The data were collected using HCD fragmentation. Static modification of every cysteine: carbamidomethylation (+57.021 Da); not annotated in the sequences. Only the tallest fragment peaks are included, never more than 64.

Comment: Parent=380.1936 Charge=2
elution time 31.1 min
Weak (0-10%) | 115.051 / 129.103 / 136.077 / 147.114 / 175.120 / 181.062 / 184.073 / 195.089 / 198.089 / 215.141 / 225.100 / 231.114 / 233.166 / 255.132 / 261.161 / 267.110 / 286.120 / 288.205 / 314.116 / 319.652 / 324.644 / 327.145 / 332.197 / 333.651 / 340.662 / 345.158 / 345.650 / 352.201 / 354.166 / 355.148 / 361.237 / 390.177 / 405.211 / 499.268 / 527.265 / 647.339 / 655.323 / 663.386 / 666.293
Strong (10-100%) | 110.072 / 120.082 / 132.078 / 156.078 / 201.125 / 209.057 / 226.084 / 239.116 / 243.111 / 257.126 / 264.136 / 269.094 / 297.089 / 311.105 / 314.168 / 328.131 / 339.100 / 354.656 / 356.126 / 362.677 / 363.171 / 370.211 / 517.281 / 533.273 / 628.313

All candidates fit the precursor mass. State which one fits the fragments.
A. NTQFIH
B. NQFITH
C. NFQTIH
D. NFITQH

(B)

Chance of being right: 90%
Assigned peaks: y2 at 257.126, y1 at 156.078, y3 at 370.211, y4 at 517.281, b2-NH3 at 226.084, imm(H) at 110.072, y2-H2O at 239.116, b2 at 243.111, y5-H2O++ at 314.168, imm(F) at 120.082, y5-NH3 at 628.313, y3-H2O at 352.201, int(FI-CO) at 233.166, b3 at 390.177, int(IT) at 215.141, int(FI) at 261.161, y4-H2O at 499.268, b2-H2O at 225.100